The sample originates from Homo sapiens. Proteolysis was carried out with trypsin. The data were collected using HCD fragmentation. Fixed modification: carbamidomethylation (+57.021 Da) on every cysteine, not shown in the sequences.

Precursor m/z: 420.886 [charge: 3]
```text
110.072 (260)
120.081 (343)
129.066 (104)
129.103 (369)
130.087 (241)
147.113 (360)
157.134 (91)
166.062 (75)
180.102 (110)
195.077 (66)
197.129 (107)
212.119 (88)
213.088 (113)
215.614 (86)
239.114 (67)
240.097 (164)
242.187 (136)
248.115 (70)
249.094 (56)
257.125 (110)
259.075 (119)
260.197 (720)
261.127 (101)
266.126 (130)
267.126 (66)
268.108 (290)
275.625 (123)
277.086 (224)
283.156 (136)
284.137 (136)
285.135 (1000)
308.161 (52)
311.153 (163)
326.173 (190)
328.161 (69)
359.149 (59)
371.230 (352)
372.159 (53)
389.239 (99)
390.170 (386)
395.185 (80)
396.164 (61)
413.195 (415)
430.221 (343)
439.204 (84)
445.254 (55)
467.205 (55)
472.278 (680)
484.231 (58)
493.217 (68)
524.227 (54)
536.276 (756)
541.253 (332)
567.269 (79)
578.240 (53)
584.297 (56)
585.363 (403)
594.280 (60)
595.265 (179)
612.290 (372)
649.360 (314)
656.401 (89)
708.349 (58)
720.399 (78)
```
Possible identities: {"FHQQALM[Oxidation]ELK": "near certain"}
Formula: C56H89N15O16S | Explained intensity: 74% | Bond coverage: 8 of 9 | Species: Homo sapiens | Measured neutral mass: 1259.636 Da | Residues the ladder does not order: F1-H2
Assignments: 147.11 = y1 +K, 260.20 = y2 +L, 389.24 = y3 +E, 536.28 = y4 +M[Oxidation], 649.36 = y5 +L, 720.40 = y6 +A, 285.14 = b2 +FH, 413.20 = b3 +Q, 541.25 = b4 +Q, 612.29 = b5 +A, 129.10 = y1-18, 130.09 = y1-17, 242.19 = y2-18, 371.23 = y3-18, 472.28 = y4-64, 585.36 = y5-64, 656.40 = y6-64, 267.13 = b2-18, 395.19 = b3-18, 396.16 = b3-17, 524.23 = b4-17, 594.28 = b5-18, 595.27 = b5-17, 708.35 = b6-17, 584.30 = a5, 257.13 = internal-QQ, 259.08 = internal-M[Oxidation]E-18, 261.13 = internal-LM[Oxidation], 266.13 = internal-HQ, 277.09 = internal-M[Oxidation]E, 328.16 = internal-QQA, 372.16 = internal-LM[Oxidation]E-18, 390.17 = internal-LM[Oxidation]E, 110.07 = imm. H, 120.08 = imm. F